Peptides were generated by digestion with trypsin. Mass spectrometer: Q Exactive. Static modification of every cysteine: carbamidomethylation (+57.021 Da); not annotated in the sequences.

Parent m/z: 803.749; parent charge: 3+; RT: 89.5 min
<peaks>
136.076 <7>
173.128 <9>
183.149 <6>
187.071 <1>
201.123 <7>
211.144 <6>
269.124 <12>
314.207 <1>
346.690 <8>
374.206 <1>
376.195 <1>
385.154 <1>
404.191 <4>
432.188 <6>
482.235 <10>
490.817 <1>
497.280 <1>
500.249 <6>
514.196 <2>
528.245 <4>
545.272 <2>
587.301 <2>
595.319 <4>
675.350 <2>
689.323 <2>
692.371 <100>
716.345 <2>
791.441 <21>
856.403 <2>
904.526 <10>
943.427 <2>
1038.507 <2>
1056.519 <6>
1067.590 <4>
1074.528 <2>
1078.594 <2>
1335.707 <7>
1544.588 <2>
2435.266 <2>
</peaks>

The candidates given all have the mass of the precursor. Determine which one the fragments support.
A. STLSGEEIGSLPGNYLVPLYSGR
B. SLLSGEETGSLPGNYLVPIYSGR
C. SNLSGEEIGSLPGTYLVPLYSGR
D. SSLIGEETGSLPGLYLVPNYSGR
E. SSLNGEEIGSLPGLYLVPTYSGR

Candidate B: SLLSGEETGSLPGNYLVPIYSGR. Matched b and y ions stand at 9 for A, 13 for B, 7 for C, 5 for D and 1 for E.

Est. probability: 0.99
Peak identities: 482.235 y4; 595.319 y5; 692.371 y6; 346.690 y6++; 791.441 y7; 904.526 y8; 1067.590 y9; 1335.707 y12; 201.123 b2; 314.207 b3; 587.301 b6; 716.345 b7; 1074.528 b11; 675.350 y6-NH3; 856.403 b9-H2O; 943.427 b10-H2O; 1056.519 b11-H2O; 173.128 a2; 183.149 int LP-CO; 187.071 int GE; 211.144 int LP; 269.124 int PGN; 374.206 int PIY; 432.188 int PGNY; 545.272 int PGNYL; 136.076 imm. Y